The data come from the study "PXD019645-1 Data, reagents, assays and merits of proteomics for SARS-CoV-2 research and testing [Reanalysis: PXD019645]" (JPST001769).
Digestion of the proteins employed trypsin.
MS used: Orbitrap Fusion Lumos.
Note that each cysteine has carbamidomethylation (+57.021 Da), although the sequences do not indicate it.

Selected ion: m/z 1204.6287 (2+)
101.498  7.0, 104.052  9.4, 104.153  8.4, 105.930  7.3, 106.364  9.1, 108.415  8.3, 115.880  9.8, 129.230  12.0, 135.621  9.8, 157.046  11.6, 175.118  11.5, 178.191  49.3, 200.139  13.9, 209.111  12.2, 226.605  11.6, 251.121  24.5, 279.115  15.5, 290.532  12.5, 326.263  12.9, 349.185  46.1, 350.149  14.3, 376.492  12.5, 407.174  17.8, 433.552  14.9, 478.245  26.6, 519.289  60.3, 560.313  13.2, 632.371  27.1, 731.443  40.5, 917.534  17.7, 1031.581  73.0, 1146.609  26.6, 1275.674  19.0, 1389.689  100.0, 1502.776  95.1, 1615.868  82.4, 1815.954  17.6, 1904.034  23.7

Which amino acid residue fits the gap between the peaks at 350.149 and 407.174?
Subtraction gives 57.025, which matches the residue mass of glycine (G) (57.021).

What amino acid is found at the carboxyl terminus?
Arginine, written R.

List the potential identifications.
1. MFAGVSSIILNEDNSVVLGISSR (99%)

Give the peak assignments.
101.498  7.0 unknown, 104.052  9.4 immonium M, 104.153  8.4 unknown, 105.930  7.3 unknown, 106.364  9.1 unknown, 108.415  8.3 unknown, 115.880  9.8 unknown, 129.230  12.0 unknown, 135.621  9.8 unknown, 157.046  11.6 unknown, 175.118  11.5 y1, 178.191  49.3 unknown, 200.139  13.9 unknown, 209.111  12.2 unknown, 226.605  11.6 unknown, 251.121  24.5 a2, 279.115  15.5 b2, 290.532  12.5 unknown, 326.263  12.9 unknown, 349.185  46.1 y3, 350.149  14.3 b3, 376.492  12.5 unknown, 407.174  17.8 b4, 433.552  14.9 unknown, 478.245  26.6 unknown, 519.289  60.3 y5, 560.313  13.2 unknown, 632.371  27.1 y6, 731.443  40.5 y7, 917.534  17.7 y9, 1031.581  73.0 y10, 1146.609  26.6 y11, 1275.674  19.0 y12, 1389.689  100.0 y13, 1502.776  95.1 y14, 1615.868  82.4 y15, 1815.954  17.6 y17, 1904.034  23.7 unknown

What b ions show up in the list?
b2, b3 and b4.

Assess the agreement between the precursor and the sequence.
Error in ppm: +0.5 (calculated m/z 1204.6281).

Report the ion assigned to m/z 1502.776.
The peak at m/z 1502.776 is assigned to y14, which represents the last 14 residues (LNEDNSVVLGISSR), charge 1+.